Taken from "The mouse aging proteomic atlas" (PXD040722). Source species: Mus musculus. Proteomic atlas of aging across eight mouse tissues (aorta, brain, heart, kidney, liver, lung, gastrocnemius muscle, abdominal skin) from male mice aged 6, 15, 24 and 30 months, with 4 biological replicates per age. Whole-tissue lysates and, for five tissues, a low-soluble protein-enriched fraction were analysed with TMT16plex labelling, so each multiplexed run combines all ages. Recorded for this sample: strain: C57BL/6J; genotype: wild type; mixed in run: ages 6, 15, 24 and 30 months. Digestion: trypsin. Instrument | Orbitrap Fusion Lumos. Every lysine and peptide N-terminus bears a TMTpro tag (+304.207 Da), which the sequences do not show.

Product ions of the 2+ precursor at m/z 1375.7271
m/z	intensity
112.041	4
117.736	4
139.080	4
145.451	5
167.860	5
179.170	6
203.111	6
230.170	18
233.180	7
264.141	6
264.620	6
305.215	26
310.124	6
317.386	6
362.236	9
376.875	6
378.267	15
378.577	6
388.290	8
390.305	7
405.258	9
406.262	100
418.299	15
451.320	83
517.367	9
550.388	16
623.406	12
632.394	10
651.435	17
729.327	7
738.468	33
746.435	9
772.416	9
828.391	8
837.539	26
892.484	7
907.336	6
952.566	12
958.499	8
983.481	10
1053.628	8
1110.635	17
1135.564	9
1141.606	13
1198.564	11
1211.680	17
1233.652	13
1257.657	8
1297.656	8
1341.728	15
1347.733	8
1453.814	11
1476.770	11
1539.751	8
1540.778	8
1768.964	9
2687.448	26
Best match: TP(ox)GMEFSGAVLETGTDVSTVK
Estimated confidence: 65%
Runners-up: TPGM(ox)EFSGAVLETGTDVSTVK (confidence 35%)
The site of the modification is ambiguous.
Species: Mus musculus
Precursor neutral mass: 2749.440 Da
Peak annotations for the first candidate:
m/z 305.215: tag ion
m/z 378.267: a(1)
m/z 406.262: b(1)
m/z 451.320: y(1)
m/z 550.388: y(2)
m/z 651.435: y(3)
m/z 738.468: y(4)
m/z 837.539: y(5)
m/z 952.566: y(6)
m/z 983.481: b(6)
m/z 1110.635: y(8)
m/z 1198.564: b(9)
m/z 1211.680: y(9)
m/z 1297.656: b(10)
m/z 1453.814: y(11)
m/z 1539.751: b(12)